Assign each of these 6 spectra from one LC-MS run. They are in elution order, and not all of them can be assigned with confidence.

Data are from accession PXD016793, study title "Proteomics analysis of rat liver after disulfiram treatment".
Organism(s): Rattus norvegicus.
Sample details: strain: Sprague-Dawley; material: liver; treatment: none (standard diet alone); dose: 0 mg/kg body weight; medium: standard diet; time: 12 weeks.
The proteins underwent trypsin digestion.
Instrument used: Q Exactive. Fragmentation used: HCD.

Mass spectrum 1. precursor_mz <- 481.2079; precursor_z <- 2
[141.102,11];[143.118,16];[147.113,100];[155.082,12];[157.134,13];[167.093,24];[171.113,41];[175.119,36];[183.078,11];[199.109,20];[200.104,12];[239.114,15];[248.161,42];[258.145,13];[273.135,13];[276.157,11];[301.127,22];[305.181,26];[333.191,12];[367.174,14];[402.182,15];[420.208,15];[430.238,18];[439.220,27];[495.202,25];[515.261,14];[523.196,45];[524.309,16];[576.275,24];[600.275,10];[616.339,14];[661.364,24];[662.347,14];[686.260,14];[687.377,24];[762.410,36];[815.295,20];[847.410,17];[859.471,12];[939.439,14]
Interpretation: C(+39.99)ELHYEK
Confidence in the match: weak
Also possible: none
Precursor neutral mass: 960.401 Da
Peak identities: 147.113 = y1; 276.157 = y2; 439.220 = y3; 576.275 = y4; 523.196 = b4; 686.260 = b5; 815.295 = b6; 258.145 = y2-H2O; 495.202 = a4

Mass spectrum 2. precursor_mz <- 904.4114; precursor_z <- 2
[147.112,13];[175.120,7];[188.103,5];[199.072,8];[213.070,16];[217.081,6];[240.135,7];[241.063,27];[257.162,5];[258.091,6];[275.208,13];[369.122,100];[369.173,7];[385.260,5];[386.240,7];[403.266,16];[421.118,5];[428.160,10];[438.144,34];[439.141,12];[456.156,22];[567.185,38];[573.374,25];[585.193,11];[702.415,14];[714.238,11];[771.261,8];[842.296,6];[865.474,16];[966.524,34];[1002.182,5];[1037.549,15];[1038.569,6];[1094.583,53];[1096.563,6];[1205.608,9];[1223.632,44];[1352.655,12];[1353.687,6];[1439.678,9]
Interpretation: C(+39.99)PQSEEGATYEGIQKK
Confidence in the match: moderate
Also possible: none
Precursor neutral mass: 1806.808 Da
Peak identities: 147.112 = y1; 275.208 = y2; 403.266 = y3; 573.374 = y5; 702.415 = y6; 865.474 = y7; 966.524 = y8; 1037.549 = y9; 1094.583 = y10; 1223.632 = y11; 1352.655 = y12; 1439.678 = y13; 241.063 = b2; 369.122 = b3; 456.156 = b4; 585.193 = b5; 714.238 = b6; 771.261 = b7; 842.296 = b8; 386.240 = y3-NH3; 1205.608 = y11-H2O; 438.144 = b4-H2O; 567.185 = b5-H2O; 213.070 = a2; 428.160 = a4; 199.072 = SE-H2O internal; 217.081 = SE internal; 257.162 = QK internal

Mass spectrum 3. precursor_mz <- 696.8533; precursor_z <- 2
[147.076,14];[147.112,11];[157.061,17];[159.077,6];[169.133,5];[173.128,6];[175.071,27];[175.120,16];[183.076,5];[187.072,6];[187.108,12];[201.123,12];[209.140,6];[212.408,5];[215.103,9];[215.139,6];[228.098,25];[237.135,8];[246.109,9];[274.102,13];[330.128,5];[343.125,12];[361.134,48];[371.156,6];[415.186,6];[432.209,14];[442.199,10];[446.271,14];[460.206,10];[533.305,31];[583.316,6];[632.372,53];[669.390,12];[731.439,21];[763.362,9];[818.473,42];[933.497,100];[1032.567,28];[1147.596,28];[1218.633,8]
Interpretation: SSADVDSVVSGTLR
Confidence in the match: very strong
Also possible: none
PTMs: none; Calculated monoisotopic mass: 1391.6892 Da; Intensity explained: 84%; Precursor neutral mass: 1391.692 Da; Peptide ends: one end was not made by the enzyme; Residues the ladder does not order: G11-L13
Peak identities: 175.120 = y1; 446.271 = y4; 533.305 = y5; 632.372 = y6; 731.439 = y7; 818.473 = y8; 933.497 = y9; 1032.567 = y10; 1147.596 = y11; 1218.633 = y12; 175.071 = b2; 246.109 = b3; 361.134 = b4; 460.206 = b5; 157.061 = b2-H2O; 228.098 = b3-H2O; 343.125 = b4-H2O; 147.076 = a2; 432.209 = a5; 159.077 = SA internal; 187.072 = AD internal; 187.108 = SV internal; 215.103 = DV internal; 215.139 = TL internal; 274.102 = SAD internal; 330.128 = DVD internal

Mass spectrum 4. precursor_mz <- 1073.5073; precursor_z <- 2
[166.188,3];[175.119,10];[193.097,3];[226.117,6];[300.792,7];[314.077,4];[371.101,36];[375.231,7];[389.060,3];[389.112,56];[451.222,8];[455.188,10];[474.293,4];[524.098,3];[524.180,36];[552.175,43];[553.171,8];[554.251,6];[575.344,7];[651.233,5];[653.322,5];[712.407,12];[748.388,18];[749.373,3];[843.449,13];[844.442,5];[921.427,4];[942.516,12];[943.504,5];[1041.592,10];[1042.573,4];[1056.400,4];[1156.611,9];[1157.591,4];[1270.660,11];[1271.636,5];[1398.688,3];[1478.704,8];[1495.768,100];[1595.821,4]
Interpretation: C(+39.99)TSGYVPQNDVVMHTVTVR
Confidence in the match: moderate
Also possible: none
Precursor neutral mass: 2145.000 Da
Peak identities: 175.119 = y1; 375.231 = y3; 575.344 = y5; 712.407 = y6; 843.449 = y7; 942.516 = y8; 1041.592 = y9; 1156.611 = y10; 1270.660 = y11; 1495.768 = y13; 748.388 = y13^2+; 389.112 = b4; 552.175 = b5; 651.233 = b6; 314.077 = b3-H2O; 371.101 = b4-H2O; 524.180 = a5; 226.117 = PQ internal; 455.188 = PQND internal; 653.322 = PQNDVV internal

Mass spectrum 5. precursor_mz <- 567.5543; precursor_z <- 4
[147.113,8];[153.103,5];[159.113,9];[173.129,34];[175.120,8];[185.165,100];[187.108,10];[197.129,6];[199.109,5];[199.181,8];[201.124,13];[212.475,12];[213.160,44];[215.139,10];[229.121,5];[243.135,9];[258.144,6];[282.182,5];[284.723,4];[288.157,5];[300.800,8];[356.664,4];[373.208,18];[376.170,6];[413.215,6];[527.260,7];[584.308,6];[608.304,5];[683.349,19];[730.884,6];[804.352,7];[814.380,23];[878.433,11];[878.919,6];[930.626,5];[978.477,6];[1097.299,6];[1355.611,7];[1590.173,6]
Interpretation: VIVSLSSILHDDKEFPNPEK
Confidence in the match: strong
Also possible: none
PTMs: none; Calculated monoisotopic mass: 2266.1845 Da; Intensity explained: 56%; Protein: Cytochrome P450 2C11 (Cyp2c11, P08683); Precursor neutral mass: 2266.188 Da; Peptide ends: one end was not made by the enzyme; Residues the ladder does not order: V1-I2, V3-L5, S6-L9, H10-F15, P16-N17, P18-E19
Peak identities: 147.113 = y1; 373.208 = y3; 187.108 = y3^2+; 584.308 = y5; 1355.611 = y11; 878.433 = y15^2+; 213.160 = b2; 258.144 = y2-H2O; 185.165 = a2; 173.129 = SL-CO internal; 201.124 = SL internal; 288.157 = SLS internal

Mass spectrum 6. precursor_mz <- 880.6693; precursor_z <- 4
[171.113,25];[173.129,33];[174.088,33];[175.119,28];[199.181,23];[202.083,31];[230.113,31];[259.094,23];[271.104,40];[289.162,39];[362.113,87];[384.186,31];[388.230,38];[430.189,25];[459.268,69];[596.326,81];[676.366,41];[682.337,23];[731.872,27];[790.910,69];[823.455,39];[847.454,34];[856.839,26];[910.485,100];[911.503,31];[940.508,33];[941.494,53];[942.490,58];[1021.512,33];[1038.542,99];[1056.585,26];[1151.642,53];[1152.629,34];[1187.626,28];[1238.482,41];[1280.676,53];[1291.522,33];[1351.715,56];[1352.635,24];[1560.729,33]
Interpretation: NSC(+57.02)ISEEERDAYEELLTQAEIQSNIHAVNR selected as M+1
Confidence in the match: very strong
Also possible: none
PTMs: carbamidomethylation on C3; Calculated monoisotopic mass: 3517.6380 Da; Intensity explained: 63%; Precursor neutral mass: 3518.648 Da (M+1 peak); Residues the ladder does not order: N1-S2, I4-A11, Y12-E14, T17-Q18, E20-I21, N24-I25
Peak identities: 175.119 = y1; 289.162 = y2; 388.230 = y3; 459.268 = y4; 596.326 = y5; 823.455 = y7; 910.485 = y8; 1038.542 = y9; 1280.676 = y11; 1351.715 = y12; 790.910 = y14^2+; 847.454 = y15^2+; 202.083 = b2; 362.113 = b3; 1291.522 = b11; 856.839 = b14^2+; 1021.512 = y9-NH3; 731.872 = y13-NH3^2+; 174.088 = a2; 171.113 = AV internal; 230.113 = TQ internal; 259.094 = EE internal